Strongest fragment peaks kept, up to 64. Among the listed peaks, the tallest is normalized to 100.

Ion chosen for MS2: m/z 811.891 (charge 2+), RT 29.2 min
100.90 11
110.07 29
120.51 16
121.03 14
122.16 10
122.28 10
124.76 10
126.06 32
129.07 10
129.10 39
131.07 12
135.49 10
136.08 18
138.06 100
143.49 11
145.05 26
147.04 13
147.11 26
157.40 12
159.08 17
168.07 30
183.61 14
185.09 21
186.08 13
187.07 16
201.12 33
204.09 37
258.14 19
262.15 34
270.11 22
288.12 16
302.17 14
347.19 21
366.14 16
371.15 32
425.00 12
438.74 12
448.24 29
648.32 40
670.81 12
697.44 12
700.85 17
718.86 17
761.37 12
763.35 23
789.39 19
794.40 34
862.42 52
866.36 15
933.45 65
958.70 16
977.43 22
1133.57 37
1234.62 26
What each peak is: y1-H2O = 129.10, y1 = 147.11, a2 = 159.08, b2 = 187.07, y2-H2O = 258.14, b3-H2O = 270.11, b3 = 288.12, y3 = 347.19, b4-H2O = 371.15, y4 = 448.24, y6 = 648.32, y13^2 = 718.86, b7 = 761.37, y7 = 763.35, y8 = 862.42, y9 = 933.45, y10 = 1133.57, y11 = 1234.62
Suggested sequence: GETTTK(+72.02)AVDAETAEK
ID confidence: moderate, 75%
Measured neutral mass: 1621.767 Da

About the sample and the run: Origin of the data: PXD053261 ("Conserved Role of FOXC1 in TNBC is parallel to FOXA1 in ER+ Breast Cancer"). The sample originates from Homo sapiens. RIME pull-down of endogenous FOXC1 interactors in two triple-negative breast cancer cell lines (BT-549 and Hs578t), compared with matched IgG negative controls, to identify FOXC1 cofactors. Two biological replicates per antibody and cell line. The sample: strain: Hs578t; material: cells (chromatin lysate); health: triple-negative breast cancer; medium: DMEM/F-12 with 10% FBS; treatment: anti-FOXC1 pull-down; extract: RIME immunoprecipitation, on-bead tryptic digest. Protein cleavage by trypsin. Fragmentation was carried out by HCD, with Q Exactive HF as the instrument.